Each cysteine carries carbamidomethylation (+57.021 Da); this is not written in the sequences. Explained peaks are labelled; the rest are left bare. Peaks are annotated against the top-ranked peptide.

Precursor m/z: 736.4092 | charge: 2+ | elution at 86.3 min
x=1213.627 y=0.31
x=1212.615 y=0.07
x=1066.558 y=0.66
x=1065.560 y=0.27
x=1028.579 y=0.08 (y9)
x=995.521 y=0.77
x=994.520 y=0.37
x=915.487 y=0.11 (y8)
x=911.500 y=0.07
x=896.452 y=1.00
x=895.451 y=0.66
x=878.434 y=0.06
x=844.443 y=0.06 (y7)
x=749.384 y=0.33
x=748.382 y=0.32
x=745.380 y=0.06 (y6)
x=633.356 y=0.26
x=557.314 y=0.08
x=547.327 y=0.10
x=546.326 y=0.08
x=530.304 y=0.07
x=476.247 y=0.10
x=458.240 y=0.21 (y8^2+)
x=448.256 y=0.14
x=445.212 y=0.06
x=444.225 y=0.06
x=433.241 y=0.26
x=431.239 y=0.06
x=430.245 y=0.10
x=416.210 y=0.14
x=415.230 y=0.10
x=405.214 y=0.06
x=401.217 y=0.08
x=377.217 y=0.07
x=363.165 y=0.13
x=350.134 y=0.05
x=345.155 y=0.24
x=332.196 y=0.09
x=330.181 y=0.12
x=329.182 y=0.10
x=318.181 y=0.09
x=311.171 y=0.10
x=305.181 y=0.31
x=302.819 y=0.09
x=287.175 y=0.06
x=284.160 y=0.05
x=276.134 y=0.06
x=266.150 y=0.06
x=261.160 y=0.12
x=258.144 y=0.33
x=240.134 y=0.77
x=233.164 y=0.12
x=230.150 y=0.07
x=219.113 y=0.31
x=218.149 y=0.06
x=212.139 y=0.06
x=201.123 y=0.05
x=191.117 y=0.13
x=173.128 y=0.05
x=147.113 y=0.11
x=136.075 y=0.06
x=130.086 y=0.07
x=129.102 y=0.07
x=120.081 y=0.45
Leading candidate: SGSVLLAVLEEAQR (confidence 70%)
Precursor neutral mass: 1470.804 Da
Likely also present: GSIFAVFDSIQSAK, 2+, precursor 735.39. Ions: 147.113 (y1), 218.149 (y2), 258.144 (b3), 305.181 (y3), 405.214 (b4), 433.241 (y4), 476.247 (b5), 546.326 (y5), 633.356 (y6), 748.382 (y7), 895.451 (y8), 994.520 (y9), 1212.615 (y11)

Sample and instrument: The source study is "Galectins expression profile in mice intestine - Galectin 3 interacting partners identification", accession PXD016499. Source species: Mus musculus. Sample conditions: strain: C57BL/6; material: jejunum enterocytes. Digestion protease: trypsin. For these spectra the fragmentation method was HCD.